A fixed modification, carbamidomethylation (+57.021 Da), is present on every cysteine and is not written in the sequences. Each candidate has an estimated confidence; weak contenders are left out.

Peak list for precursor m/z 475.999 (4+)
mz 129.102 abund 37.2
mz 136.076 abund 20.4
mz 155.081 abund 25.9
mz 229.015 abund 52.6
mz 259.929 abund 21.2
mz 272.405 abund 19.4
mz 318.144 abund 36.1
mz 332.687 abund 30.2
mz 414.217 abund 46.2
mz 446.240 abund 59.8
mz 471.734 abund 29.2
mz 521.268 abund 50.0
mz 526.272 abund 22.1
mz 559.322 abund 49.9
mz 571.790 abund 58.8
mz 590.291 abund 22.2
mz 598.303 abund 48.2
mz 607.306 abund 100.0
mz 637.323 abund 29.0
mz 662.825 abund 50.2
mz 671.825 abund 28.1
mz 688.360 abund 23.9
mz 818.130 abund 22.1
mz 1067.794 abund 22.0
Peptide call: KPGYLEATVDWFRRY
Posterior probability: 99%
Competing matches: none
Share of listed intensity explained: 69% | Bonds covered: 7 of 14 | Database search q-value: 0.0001 | Stretches of unproven order: K1-Y4, W11-Y15
Ions assigned: imm(Y) = 136.076 | internal PG = 155.081 | internal PGY = 318.144 | y5++ = 414.217 | b4 = 446.240 | y6++ = 471.734 | y7++ = 521.268 | b5 = 559.322 | y8++ = 571.790 | y9-H2O++ = 598.303 | y9++ = 607.306 | y10-H2O++ = 662.825 | y10++ = 671.825 | b6 = 688.360

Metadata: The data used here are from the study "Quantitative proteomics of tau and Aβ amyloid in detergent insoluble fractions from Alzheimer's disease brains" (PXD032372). The biological material was derived from Homo sapiens. Experimental condition: material: frontal cortex; clinical group: Alzheimer's disease. Protein digestion was performed with Lys-N. Mass spectrometer: Orbitrap Eclipse. Fragmentation method: HCD.